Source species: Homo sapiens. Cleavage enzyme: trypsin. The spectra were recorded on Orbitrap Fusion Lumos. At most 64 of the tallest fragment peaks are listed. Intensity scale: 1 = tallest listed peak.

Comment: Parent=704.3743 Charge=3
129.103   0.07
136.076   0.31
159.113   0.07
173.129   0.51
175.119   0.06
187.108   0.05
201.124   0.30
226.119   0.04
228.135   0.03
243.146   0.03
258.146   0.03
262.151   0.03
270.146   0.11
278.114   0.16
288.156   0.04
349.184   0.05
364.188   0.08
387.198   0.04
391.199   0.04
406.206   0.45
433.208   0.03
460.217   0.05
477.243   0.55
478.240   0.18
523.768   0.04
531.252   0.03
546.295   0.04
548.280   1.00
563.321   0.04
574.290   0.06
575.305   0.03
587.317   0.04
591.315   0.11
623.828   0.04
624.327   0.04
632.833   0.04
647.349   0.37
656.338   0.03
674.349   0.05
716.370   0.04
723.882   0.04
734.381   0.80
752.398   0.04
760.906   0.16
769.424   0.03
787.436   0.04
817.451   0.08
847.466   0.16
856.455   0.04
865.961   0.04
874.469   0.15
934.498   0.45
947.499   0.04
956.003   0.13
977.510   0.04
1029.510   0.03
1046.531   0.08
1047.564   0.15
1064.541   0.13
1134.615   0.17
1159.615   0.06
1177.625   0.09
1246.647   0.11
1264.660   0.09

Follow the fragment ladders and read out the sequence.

Precursor m/z 704.3743 at 3+ works out to 2110.101 Da neutral mass.

Reading from the C-terminal end, the y series starts at water plus a proton (19.018):
y1 175.119: +156.101 = R
y2 262.151: +87.032 = S
y3 349.184: +87.033 = S
y4 406.206: +57.022 = G
y5 477.243: +71.037 = A
y6 548.280: +71.037 = A
y7 647.349: +99.069 = V
y8 734.381: +87.032 = S
y9 847.466: +113.085 = L/I
y10 934.498: +87.032 = S
y12 1134.615: +200.117 = a gap, perhaps L/I + S, or T + V
Spacing between the final y ion and MH+: 976.49 = residues left unassigned

b ladder (N-terminus first), start = proton (1.007):
b2 201.124: +200.117 = a gap, perhaps L/I + S, or T + V
b3 364.188: +163.064 = Y
b5 591.315: +227.127 = a gap, perhaps A + R, or L/I + N, or Q + V
b(n) 977.510: +386.195 = residues left unassigned
b(n) 1064.541: +87.031 = S
b(n) 1177.625: +113.084 = L/I
b(n) 1264.660: +87.035 = S

These steps get as far as [gap 200.117]Y[gap 227.127][gap 386.195]SLSLSVAAGSSR, leaving the gaps open. Leu and Ile weigh the same, so both are written L.

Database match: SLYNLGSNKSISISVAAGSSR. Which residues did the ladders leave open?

SL weighs 200.116, for the gap of 200.117.
NL weighs 227.127, for the gap of 227.127.
GSNK weighs 386.191, for the gap of 386.195.
Whole peptide: calculated 2110.102 Da, measured 2110.101.

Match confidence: 0.99
Fragment annotation:
y1+	175.119
y2+	262.151
y3+	349.184
y4+	406.206
y5+	477.243
y6+	548.280
y7+	647.349
y8+	734.381
y9+	847.466
y10+	934.498
y12+	1134.615
y16++	760.906
y17++	817.451
y18++	874.469
y19++	956.003
b2+	201.124
b3+	364.188
b5+	591.315
b9+	977.510
b10+	1064.541
b11+	1177.625
b12+	1264.660
b12++	632.833
y6-NH3+	531.252
y8-H2O+	716.370
y16-NH3++	752.398
y18-NH3++	865.961
b4-H2O+	460.217
b5-NH3+	574.290
b10-H2O+	1046.531
b10-H2O++	523.768
b11-H2O+	1159.615
b12-H2O+	1246.647
b12-H2O++	623.828
b14-H2O++	723.882
a2+	173.129
a5+	563.321
internal SV-CO	159.113
internal SV	187.108
internal NL	228.135
internal NK	243.146
internal LGS	258.146
internal SIS-H2O	270.146
internal YN	278.114
internal SIS	288.156
internal GSNK	387.198
internal LYN	391.199
immonium Y	136.076
b12-H2O++ iso1	624.327